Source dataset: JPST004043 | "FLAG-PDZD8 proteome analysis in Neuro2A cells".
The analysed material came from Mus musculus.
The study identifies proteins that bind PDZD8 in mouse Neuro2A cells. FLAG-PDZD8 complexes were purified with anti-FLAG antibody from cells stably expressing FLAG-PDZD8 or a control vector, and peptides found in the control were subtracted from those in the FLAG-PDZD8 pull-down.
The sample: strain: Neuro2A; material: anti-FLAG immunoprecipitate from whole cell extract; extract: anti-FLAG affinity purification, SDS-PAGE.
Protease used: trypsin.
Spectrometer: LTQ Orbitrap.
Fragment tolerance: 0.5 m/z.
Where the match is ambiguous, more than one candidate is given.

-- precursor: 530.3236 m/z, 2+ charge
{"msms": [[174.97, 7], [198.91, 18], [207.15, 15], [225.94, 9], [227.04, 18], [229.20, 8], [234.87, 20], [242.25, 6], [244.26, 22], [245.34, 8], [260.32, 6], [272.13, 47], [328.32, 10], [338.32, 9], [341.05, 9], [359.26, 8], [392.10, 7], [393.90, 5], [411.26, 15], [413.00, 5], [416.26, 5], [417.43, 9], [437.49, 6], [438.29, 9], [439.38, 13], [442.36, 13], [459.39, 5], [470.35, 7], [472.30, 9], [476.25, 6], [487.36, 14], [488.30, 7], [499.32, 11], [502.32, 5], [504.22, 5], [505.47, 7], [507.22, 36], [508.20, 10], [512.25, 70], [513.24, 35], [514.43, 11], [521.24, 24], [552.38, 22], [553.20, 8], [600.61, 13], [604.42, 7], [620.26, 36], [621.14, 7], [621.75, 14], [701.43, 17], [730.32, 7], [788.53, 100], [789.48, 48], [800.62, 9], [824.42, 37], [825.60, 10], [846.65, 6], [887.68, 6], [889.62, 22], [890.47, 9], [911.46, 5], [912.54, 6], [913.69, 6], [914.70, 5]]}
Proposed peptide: (cam)-ITSTLQVLK
Conf.: 80%
Next best: none found
Marked peaks: y2-H2O = 242.25, a2 or y4++ = 244.26, y2 = 260.32, b2 = 272.13, b3 or y3 = 359.26, b4-H2O = 442.36, y4-NH3 = 470.35, y4 = 487.36, prec-H2O++ = 521.24, b6 or y6 = 701.43, y7 = 788.53, y7 13C = 789.48, b7 = 800.62, y8 = 889.62, y8 13C = 890.47, b8 = 913.69